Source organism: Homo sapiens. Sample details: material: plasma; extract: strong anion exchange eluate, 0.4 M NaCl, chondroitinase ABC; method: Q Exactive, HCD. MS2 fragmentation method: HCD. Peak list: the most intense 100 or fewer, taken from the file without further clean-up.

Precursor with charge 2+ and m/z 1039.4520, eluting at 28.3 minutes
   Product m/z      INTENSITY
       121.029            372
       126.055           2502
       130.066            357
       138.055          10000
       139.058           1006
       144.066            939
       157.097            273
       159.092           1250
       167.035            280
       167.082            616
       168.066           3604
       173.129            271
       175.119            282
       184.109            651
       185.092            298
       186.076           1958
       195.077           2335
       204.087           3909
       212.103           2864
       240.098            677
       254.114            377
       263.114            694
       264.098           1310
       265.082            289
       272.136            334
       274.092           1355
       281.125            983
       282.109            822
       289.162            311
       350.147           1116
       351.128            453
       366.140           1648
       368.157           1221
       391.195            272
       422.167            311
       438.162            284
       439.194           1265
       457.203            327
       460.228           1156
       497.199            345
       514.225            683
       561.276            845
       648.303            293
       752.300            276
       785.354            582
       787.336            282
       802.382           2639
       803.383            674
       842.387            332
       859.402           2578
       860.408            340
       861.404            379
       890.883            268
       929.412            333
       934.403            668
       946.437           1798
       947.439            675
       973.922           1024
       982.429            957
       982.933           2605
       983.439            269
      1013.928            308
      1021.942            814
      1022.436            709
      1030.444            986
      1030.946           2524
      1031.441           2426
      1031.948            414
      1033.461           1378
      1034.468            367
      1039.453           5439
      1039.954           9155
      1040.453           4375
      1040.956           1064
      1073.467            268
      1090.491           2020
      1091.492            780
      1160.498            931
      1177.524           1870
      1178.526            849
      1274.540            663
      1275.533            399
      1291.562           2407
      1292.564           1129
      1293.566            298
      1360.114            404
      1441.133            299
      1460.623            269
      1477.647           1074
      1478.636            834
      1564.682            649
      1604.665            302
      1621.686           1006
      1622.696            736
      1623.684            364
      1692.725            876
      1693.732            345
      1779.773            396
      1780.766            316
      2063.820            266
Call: NPSSAGSWNSGSSGPGSTGNRN
Confidence: high, 99%
Calculated monoisotopic mass: 2076.8845 Da; Error: +2.4 ppm; Matched intensity: 64%; Backbone bonds with an ion: 18 of 21
Assigned peaks: 289.16: y2+; 460.23: y4+; 561.28: y5+; 648.30: y6+; 802.38: y8+; 859.40: y9+; 946.44: y10+; 1033.46: y11+; 1090.49: y12+; 1177.52: y13+; 1291.56: y14+; 1477.65: y15+; 1564.68: y16+; 1621.69: y17+; 1692.73: y18+; 1779.77: y19+; 982.43: y21++; 212.10: b2+; 457.20: b5+; 514.23: b6+; 787.34: b8+; 272.14: y2-NH3+; 785.35: y8-NH3+; 842.39: y9-NH3+; 929.41: y10-NH3+; 1073.47: y12-NH3+; 1160.50: y13-NH3+; 1274.54: y14-NH3+; 1460.62: y15-NH3+; 1604.67: y17-NH3+; 973.92: y21-NH3++; 195.08: b2-NH3+; 281.13: b3-H2O+; 282.11: b3-NH3+; 368.16: b4-H2O+; 439.19: b5-H2O+; 497.20: b6-NH3+; 184.11: a2+; 1030.44: p-H2O++; 1030.95: p-NH3++; 1039.45: p++; 157.10: int. PS-CO; 167.08: int. PS-H2O; 185.09: int. PS; 159.09: Imm-W; 803.38: y8+ isotope; 860.41: y9+ isotope; 947.44: y10+ isotope; 1031.44: p-NH3++ isotope; 1031.95: p-NH3++ 2nd isotope; 1034.47: y11+ isotope; 1039.95: p++ isotope; 1040.45: p++ 2nd isotope; 1040.96: p++ 3rd isotope; 1091.49: y12+ isotope; 1178.53: y13+ isotope; 1275.53: y14-NH3+ isotope; 1292.56: y14+ isotope; 1293.57: y14+ 2nd isotope; 1622.70: y17+ isotope; 1693.73: y18+ isotope; 1780.77: y19+ isotope